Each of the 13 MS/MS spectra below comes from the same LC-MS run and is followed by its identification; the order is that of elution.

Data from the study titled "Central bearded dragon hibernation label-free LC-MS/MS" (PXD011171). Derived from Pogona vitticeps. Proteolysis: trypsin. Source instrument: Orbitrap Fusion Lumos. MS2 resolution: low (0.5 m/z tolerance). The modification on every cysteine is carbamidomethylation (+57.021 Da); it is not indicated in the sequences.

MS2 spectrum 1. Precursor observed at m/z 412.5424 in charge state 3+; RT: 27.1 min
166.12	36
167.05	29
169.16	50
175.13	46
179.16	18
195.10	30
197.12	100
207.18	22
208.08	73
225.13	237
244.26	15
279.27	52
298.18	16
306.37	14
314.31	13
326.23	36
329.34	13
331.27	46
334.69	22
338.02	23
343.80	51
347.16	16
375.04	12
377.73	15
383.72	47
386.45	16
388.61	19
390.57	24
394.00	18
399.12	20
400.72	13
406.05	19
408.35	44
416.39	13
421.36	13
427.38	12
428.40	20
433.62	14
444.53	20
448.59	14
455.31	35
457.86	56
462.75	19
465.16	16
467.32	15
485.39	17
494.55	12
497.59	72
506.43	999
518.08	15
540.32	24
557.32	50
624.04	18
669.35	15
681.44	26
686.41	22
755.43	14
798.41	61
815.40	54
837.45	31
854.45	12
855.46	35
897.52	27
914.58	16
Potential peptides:
* SHPVEEPERR 99%
PTMs: none
Molecular formula: C51H82N18O18
Monoisotopic mass: 1234.6054 Da
Backbone bonds with an ion: 7 of 9
Residues whose order the peaks leave open: S1-H2, P7-E8
Fragment annotation:
- y2++, 166.12
- y1+, 175.13
- a2+, 197.12
- b2-H2O+, 207.18
- b2+, 225.13
- y4++, 279.27
- y2+, 331.27
- y5-H2O++, 334.69
- y5++, 343.80
- y6++, 408.35
- y7++, 457.86
- y8++, 506.43
- y4-NH3+, 540.32
- y4+, 557.32
- y5+, 686.41
- y6-NH3+, 798.41
- y6+, 815.40

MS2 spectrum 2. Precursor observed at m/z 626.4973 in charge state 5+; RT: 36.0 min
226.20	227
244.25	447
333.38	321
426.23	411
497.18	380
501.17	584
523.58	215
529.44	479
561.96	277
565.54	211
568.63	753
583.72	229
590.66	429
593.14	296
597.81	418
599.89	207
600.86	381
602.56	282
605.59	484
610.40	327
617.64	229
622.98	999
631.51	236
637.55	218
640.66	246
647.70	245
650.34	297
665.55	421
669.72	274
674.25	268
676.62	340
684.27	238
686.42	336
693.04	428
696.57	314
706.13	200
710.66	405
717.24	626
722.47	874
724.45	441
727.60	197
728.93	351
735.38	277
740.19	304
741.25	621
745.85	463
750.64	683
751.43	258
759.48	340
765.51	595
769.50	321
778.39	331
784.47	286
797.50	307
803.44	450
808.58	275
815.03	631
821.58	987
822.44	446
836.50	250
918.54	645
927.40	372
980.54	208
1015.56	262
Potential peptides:
* MSAHNAEWKENSQDGPHSAASGGGGPPKVPK 99%
PTMs: none
Molecular formula: C132H202N42O45S
Monoisotopic mass: 3127.4530 Da
Backbone bonds with an ion: 13 of 30
Residues whose order the peaks leave open: M1-E7, K9-E10, N11-Q13, G15-P16, H17-S18, S21-G22, P27-V29, P30-K31
Fragment annotation:
- y2-H2O+, 226.20
- y2+, 244.25
- y17+++, 501.17
- y13++, 561.96
- y5+, 568.63
- b10++, 593.14
- p-H2O^5, 622.98
- y6+, 665.55
- y15++, 674.25
- b20+++, 717.24
- y7+ or y16++, 722.47
- b7+, 741.25
- b23+++, 784.47
- y18++, 808.58
- b14++, 815.03
- y9+, 836.50
- b8+, 927.40
- y11+, 980.54

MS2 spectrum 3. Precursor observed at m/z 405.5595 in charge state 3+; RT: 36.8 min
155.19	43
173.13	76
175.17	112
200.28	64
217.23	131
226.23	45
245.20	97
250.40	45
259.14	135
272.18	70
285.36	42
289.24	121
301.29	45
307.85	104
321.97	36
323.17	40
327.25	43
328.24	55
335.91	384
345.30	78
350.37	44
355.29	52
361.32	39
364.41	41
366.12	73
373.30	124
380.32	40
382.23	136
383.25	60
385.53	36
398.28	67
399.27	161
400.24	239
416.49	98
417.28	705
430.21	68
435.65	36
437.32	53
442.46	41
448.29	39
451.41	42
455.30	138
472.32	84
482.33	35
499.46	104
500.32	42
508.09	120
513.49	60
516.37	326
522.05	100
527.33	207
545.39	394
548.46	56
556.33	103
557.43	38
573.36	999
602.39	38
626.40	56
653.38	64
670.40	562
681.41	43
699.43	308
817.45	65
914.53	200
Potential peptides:
* TAKPFPGVQNR 99%
PTMs: none
Molecular formula: C54H87N17O15
Monoisotopic mass: 1213.6568 Da
Backbone bonds with an ion: 9 of 10
Residues whose order the peaks leave open: T1-A2
Fragment annotation:
- b2-H2O+, 155.19
- b2+, 173.13
- y1+, 175.17
- y2-NH3+, 272.18
- y2+, 289.24
- b3+, 301.29
- y6++, 335.91
- b7++, 350.37
- b4-H2O+, 380.32
- b4+, 398.28
- y3-H2O+, 399.27
- y3+, 417.28
- y4+, 516.37
- y9++, 522.05
- b5-H2O+, 527.33
- b5+, 545.39
- y5-NH3+, 556.33
- y5+, 573.36
- y6-NH3+, 653.38
- y6+, 670.40
- b7-H2O+, 681.41
- b7+, 699.43
- y7+, 817.45
- y8+, 914.53

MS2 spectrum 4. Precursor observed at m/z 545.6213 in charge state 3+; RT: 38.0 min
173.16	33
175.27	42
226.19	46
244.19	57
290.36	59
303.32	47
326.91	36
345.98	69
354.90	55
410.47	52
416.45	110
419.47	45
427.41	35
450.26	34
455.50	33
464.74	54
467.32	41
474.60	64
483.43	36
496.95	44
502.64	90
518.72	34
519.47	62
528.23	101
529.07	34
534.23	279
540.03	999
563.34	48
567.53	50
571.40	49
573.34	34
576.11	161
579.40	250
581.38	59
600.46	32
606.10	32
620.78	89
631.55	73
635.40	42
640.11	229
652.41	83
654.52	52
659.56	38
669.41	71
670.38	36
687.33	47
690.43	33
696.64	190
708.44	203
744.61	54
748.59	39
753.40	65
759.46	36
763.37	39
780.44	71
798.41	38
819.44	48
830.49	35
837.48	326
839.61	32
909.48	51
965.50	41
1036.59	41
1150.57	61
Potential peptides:
* ENLKNAQEEYIKR 99%
PTMs: none
Molecular formula: C70H115N21O24
Monoisotopic mass: 1633.8424 Da
Backbone bonds with an ion: 12 of 12
Residues whose order the peaks leave open: none
Fragment annotation:
- y1+, 175.27
- b2-H2O+, 226.19
- b2+, 244.19
- y2+, 303.32
- y3+, 416.45
- y6++, 419.47
- b4-H2O+, 467.32
- y7++, 483.43
- y12+++, 502.64
- p-H2O+++, 540.03
- y9++, 576.11
- y4+, 579.40
- b5-H2O+, 581.38
- y10++, 640.11
- b6-H2O+, 652.41
- y5-H2O+, 690.43
- y11++, 696.64
- y5+, 708.44
- y12++, 753.40
- b7-H2O+, 780.44
- b7+, 798.41
- y6-H2O+, 819.44
- y6+, 837.48
- b8-H2O+, 909.48
- y7+, 965.50
- y8+, 1036.59
- y9+, 1150.57

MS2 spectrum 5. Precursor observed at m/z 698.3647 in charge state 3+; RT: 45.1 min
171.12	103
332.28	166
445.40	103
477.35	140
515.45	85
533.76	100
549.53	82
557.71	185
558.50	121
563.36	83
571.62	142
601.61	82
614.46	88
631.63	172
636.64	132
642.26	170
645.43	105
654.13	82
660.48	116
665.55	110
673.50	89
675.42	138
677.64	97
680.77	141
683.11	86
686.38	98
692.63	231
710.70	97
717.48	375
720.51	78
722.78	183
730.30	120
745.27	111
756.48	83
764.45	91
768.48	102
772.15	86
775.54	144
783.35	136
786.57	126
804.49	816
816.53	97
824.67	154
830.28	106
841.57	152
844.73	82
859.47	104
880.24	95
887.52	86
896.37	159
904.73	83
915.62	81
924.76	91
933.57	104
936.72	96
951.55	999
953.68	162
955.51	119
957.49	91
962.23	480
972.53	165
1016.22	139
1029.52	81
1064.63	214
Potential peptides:
* AVNQDKKNMLFSGTNIGAGK 99%
PTMs: none
Molecular formula: C89H149N27O29S
Monoisotopic mass: 2092.0735 Da
Backbone bonds with an ion: 8 of 19
Residues whose order the peaks leave open: A1-V2, N3-M9, T14-N15, G17-K20
Fragment annotation:
- b2+, 171.12
- y4+, 332.28
- y5+, 445.40
- b9++, 515.45
- b11++, 645.43
- y7+, 660.48
- p-H2O+++, 692.63
- y8+, 717.48
- a7+, 756.48
- y9+, 804.49
- b18-H2O++, 936.72
- y10+, 951.55
- y18++, 962.23
- b9+, 1029.52
- y11+, 1064.63

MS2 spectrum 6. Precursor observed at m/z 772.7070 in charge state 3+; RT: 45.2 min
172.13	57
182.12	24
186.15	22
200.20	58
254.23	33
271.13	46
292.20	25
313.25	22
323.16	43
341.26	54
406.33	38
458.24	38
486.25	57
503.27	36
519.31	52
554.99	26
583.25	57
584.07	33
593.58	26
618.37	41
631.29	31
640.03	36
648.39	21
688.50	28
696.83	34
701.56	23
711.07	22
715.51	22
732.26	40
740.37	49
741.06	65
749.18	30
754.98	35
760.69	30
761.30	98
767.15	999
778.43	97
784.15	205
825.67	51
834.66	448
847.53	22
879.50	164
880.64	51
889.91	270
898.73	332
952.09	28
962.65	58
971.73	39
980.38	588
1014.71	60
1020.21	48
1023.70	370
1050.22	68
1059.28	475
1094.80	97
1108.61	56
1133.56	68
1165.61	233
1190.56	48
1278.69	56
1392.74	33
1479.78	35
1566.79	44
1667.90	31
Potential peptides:
* QAASYQTSSNLGKTTCVLCAR 99%
PTMs: only the fixed ones
Molecular formula: C94H158N30O34S2
Monoisotopic mass: 2315.0998 Da
Backbone bonds with an ion: 16 of 20
Residues whose order the peaks leave open: S4-Y5, K13-T14, C19-R21
Fragment annotation:
- a2+, 172.13
- b2-H2O+, 182.12
- b2+, 200.20
- b3-NH3+, 254.23
- b3+, 271.13
- b4-NH3+, 341.26
- y3+, 406.33
- b5-H2O+, 503.27
- y4+, 519.31
- y9++, 554.99
- y10++, 583.25
- y5+, 618.37
- y11++, 640.03
- y12++, 696.83
- y13++, 740.37
- p-H2O+++, 767.15
- y6+, 778.43
- y14++, 784.15
- y15++, 834.66
- y7+, 879.50
- y7+ iso1, 880.64
- y16-NH3++ or y16-H2O++, 889.91
- y16++, 898.73
- y8+ or y17++, 980.38
- y18++, 1023.70
- y19++, 1059.28
- y20++, 1094.80
- y9+, 1108.61
- b11-H2O+, 1133.56
- y10+, 1165.61
- b12-H2O+, 1190.56
- y11+, 1278.69
- y12+, 1392.74
- y13+, 1479.78
- y14+, 1566.79
- y15+, 1667.90

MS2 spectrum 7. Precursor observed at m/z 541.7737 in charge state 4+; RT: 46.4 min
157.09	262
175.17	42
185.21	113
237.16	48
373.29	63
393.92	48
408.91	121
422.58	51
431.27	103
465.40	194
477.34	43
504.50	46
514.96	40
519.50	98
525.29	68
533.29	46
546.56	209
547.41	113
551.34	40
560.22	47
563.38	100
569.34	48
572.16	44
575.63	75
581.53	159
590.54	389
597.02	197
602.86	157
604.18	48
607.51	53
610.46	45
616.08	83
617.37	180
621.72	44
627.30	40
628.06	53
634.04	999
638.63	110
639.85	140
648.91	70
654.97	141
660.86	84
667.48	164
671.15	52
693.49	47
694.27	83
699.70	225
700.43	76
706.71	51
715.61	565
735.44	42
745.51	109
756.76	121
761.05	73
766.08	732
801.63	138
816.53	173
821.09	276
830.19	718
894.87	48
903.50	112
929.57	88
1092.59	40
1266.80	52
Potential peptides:
* ALSSM(ox)GATYSSYLAKADQKR 99%
PTMs: oxidation on M5
Molecular formula: C92H150N26O32S
Monoisotopic mass: 2163.0630 Da
Backbone bonds with an ion: 15 of 19
Residues whose order the peaks leave open: A1-L2, A16-D17, Q18-K19
Fragment annotation:
- a2+ or y1-H2O+, 157.09
- y1+, 175.17
- b2+, 185.21
- y6++, 373.29
- y7++, 408.91
- y3+, 431.27
- y8++, 465.40
- b6+, 563.38
- y10-H2O++, 581.53
- y10++, 590.54
- y16+++, 602.86
- y5+, 617.37
- y11++, 634.04
- y18+++, 660.86
- y12++, 715.61
- b8+, 735.44
- y6+, 745.51
- y13++, 766.08
- y14++, 801.63
- y7+, 816.53
- y15-H2O++, 821.09
- y15++, 830.19
- y16++, 903.50
- y8+, 929.57
- y9+, 1092.59
- y11+, 1266.80

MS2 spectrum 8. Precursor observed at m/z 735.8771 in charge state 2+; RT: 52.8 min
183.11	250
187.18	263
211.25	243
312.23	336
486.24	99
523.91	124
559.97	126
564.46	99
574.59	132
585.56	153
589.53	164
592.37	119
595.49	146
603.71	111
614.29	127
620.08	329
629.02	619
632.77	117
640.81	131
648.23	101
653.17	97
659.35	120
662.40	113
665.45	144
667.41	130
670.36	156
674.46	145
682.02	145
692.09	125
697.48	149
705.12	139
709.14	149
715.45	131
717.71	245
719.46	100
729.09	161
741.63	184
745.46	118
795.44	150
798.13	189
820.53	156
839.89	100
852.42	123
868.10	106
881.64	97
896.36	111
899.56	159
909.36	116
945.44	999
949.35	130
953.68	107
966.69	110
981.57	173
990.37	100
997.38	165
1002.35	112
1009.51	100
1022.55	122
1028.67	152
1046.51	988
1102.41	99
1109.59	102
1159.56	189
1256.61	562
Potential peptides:
* TLPITPEEQWKE 99%
PTMs: none
Molecular formula: C67H103N15O22
Monoisotopic mass: 1469.7402 Da
Backbone bonds with an ion: 6 of 11
Residues whose order the peaks leave open: T1-L2, P6-E7, E8-Q9, W10-E12
Fragment annotation:
- a2+, 187.18
- b3+, 312.23
- y8++, 523.91
- y10-H2O++, 620.08
- y10++, 629.02
- y5+, 719.46
- y7+, 945.44
- a9+, 981.57
- b9+, 1009.51
- y8+, 1046.51
- y9+, 1159.56
- y10+, 1256.61

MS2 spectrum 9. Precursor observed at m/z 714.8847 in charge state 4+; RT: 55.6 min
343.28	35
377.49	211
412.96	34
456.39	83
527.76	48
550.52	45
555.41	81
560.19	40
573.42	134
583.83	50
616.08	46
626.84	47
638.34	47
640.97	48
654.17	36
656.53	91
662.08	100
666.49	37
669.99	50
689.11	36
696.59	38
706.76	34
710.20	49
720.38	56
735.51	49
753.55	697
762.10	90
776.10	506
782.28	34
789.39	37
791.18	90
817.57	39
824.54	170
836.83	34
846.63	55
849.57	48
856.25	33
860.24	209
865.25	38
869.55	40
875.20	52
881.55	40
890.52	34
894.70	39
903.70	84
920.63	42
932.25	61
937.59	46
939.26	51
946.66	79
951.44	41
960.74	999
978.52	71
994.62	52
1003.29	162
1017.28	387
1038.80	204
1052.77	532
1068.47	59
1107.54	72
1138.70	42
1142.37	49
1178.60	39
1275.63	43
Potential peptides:
* TYEIRRFSTPAPMPASGGLAPTVLAPR 99%
PTMs: none
Molecular formula: C128H206N36O36S
Monoisotopic mass: 2855.5116 Da
Backbone bonds with an ion: 12 of 26
Residues whose order the peaks leave open: T1-A11, P12-M13, P14-A15, A25-R27
Fragment annotation:
- y3+, 343.28
- y7++, 377.49
- y4+, 456.39
- y5+, 555.41
- y14++, 654.17
- y6+, 656.53
- b11++, 662.08
- y7-H2O+, 735.51
- y7+, 753.55
- b13++, 776.10
- y8+, 824.54
- b15++, 860.24
- b16++, 903.70
- y9-NH3+, 920.63
- b18++, 960.74
- y10+, 994.62
- b19++, 1017.28
- b20++, 1052.77
- y12+, 1138.70

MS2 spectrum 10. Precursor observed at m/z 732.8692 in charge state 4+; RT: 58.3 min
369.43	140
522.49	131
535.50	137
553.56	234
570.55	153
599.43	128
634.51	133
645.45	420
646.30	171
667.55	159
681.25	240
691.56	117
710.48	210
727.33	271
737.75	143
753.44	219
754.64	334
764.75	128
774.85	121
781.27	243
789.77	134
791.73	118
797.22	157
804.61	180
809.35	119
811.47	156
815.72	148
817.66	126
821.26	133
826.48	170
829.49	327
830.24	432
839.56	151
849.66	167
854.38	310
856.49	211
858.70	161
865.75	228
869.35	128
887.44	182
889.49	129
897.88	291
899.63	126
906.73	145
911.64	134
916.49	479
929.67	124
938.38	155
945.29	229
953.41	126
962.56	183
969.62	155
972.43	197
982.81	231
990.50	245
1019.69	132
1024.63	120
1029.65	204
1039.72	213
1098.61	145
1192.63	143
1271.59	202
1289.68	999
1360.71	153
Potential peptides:
* CSAEDKPTTPIAPSLAPYLYSGSHLPR 99%
PTMs: only the fixed ones
Molecular formula: C130H202N34O41S
Monoisotopic mass: 2927.4487 Da
Backbone bonds with an ion: 12 of 26
Residues whose order the peaks leave open: C1-D5, K6-T8, P10-A12, S21-R27
Fragment annotation:
- y11++, 645.45
- y13++, 737.75
- y7+, 753.44
- y14++, 781.27
- y22+++, 789.77
- b16-H2O++, 811.47
- y15++, 829.49
- b8+, 889.49
- y8+, 916.49
- b9-H2O+, 972.43
- b9+, 990.50
- y9+, 1029.65
- y10+, 1192.63
- b12+, 1271.59
- y11+, 1289.68
- y12+, 1360.71

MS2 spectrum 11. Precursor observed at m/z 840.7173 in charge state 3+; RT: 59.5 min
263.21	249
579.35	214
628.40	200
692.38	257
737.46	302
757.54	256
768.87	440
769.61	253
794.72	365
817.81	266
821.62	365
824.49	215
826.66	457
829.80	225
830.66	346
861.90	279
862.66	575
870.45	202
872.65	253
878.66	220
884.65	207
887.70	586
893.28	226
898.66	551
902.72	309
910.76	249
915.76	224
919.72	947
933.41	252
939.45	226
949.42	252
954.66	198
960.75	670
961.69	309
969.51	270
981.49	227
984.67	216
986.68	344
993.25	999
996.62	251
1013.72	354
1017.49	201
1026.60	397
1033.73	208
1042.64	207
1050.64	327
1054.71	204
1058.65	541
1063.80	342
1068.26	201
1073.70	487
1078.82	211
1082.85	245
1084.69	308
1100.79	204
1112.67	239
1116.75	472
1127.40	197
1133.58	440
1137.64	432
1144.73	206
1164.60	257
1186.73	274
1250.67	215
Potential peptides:
* AAFDMFDADGGGDISTKELGTVM(ox)R 99%
PTMs: oxidation on M23
Molecular formula: C106H166N28O39S2
Monoisotopic mass: 2519.1308 Da
Backbone bonds with an ion: 12 of 23
Residues whose order the peaks leave open: A1-D4, G10-D13, E18-L19, G20-R24
Fragment annotation:
- y5+, 579.35
- y6+ or b14++, 692.38
- y15++, 768.87
- y7+, 821.62
- y16++, 826.66
- y17++, 861.90
- y18++, 919.72
- y8+, 949.42
- y19++, 993.25
- y9+, 1050.64
- y20++, 1058.65
- y10+, 1137.64
- b23-H2O++, 1164.60
- y11+, 1250.67

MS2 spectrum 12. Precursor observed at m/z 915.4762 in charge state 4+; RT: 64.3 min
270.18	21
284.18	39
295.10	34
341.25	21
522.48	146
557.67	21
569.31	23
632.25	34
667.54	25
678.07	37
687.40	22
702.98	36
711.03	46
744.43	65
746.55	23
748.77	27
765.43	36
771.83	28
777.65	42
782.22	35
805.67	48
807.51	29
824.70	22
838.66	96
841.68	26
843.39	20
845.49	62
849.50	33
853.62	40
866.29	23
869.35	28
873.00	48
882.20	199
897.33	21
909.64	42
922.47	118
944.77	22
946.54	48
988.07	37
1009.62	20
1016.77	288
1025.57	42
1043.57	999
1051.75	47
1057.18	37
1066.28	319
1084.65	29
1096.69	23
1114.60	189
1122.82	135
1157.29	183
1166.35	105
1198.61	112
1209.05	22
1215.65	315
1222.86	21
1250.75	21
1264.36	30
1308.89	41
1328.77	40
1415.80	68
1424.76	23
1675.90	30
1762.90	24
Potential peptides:
* YMMPKGVDPSKVASALSPDGVLSITAPTTGQAALER 99%
PTMs: none
Molecular formula: C159H264N42O52S2
Monoisotopic mass: 3657.8746 Da
Backbone bonds with an ion: 20 of 35
Residues whose order the peaks leave open: Y1-M2, M3-V7, P9-V12, A15-L16, P18-D19, Q31-R36
Fragment annotation:
- b2+, 295.10
- y10++, 522.48
- b12++, 667.54
- y6+, 687.40
- b13++, 702.98
- y7+, 744.43
- b14++, 746.55
- b7+, 807.51
- b16++, 838.66
- y8+, 845.49
- b17++, 882.20
- b8+, 922.47
- y9+, 946.54
- b19++, 988.07
- b20++, 1016.77
- y10-H2O+, 1025.57
- y10+, 1043.57
- b21++, 1066.28
- y22++, 1084.65
- y11-H2O+, 1096.69
- y11+, 1114.60
- b22++, 1122.82
- b23-H2O++, 1157.29
- b23++, 1166.35
- y12-NH3+, 1198.61
- y12+, 1215.65
- b24++, 1222.86
- b26++, 1308.89
- y13+, 1328.77
- y14+, 1415.80
- b16+, 1675.90
- b17+, 1762.90

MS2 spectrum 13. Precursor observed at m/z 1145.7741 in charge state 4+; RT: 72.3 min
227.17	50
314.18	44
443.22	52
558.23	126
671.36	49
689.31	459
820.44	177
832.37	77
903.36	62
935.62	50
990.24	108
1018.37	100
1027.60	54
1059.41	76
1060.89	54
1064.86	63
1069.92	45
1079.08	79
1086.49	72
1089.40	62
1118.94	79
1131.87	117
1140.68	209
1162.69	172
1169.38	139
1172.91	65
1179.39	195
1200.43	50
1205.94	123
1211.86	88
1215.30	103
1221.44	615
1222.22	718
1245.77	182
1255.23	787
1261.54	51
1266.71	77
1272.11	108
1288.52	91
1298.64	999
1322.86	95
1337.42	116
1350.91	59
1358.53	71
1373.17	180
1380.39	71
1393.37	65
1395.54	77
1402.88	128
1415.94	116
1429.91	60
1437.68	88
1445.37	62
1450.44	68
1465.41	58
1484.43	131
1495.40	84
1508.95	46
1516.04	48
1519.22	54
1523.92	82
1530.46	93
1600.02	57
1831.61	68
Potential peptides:
* FEMGDDHADAMNSLELMSNRPSFNRTPLGWIQVMPESEDL 90%
PTMs: none
Molecular formula: C196H299N53O66S4
Monoisotopic mass: 4579.0553 Da
Backbone bonds with an ion: 10 of 39
Residues whose order the peaks leave open: F1-A8, M11-L16, S18-F23, N24-T26, P27-Q32, P35-L40
Fragment annotation:
- y6-H2O+, 671.36
- y6+, 689.31
- y7+, 820.44
- b8+, 903.36
- y24+++, 935.62
- a9+ or b26+++, 990.24
- b9+, 1018.37
- b10+, 1089.40
- b32+++, 1221.44
- b23++, 1298.64
- y23++, 1337.42
- y24++, 1402.88
- y25-H2O++, 1450.44
- b26++, 1484.43
- y26++ or b27-H2O++, 1523.92
- b32++, 1831.61